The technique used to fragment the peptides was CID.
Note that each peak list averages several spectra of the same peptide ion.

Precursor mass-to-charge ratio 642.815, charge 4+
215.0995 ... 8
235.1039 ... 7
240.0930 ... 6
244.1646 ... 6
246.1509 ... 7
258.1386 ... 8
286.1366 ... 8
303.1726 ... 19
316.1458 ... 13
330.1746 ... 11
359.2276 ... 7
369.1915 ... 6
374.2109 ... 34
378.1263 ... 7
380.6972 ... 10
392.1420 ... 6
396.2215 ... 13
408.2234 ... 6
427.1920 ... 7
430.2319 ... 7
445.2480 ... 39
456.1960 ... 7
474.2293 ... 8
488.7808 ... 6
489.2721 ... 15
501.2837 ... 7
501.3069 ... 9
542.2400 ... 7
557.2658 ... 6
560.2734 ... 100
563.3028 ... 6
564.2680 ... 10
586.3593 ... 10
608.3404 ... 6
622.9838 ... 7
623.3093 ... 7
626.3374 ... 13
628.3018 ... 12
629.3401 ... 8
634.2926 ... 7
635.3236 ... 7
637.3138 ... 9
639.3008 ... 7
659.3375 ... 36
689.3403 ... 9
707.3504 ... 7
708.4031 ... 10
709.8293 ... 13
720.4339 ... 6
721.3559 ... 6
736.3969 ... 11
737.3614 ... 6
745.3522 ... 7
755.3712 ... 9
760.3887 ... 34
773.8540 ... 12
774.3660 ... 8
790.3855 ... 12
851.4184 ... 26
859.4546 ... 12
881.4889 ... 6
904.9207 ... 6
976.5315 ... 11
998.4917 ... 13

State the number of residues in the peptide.
Residue count: 25.

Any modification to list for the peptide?
Modifications to report: none.

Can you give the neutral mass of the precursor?
2567.231 Da = 4 × (m/z − 1.00728).

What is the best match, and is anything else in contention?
{"LPGQPSGVDFEQYAGYVTVDAAAGR": "very strong"}

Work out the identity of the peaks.
215.0995 VD internal, 235.1039 YA internal, 286.1366 VDA internal, 303.1726 y3+, 316.1458 TVD internal, 330.1746 y7++, 374.2109 y4+, 380.6972 y8++, 392.1420 DFE internal, 396.2215 b4+, 430.2319 y9++, 445.2480 y5+, 560.2734 y6+, 659.3375 y7+, 708.4031 a8+, 721.3559 y14++, 736.3969 b8+, 760.3887 y8+, 851.4184 b9+, 859.4546 y9+, 998.4917 b10+

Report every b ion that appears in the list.
b4, b8, b9 and b10.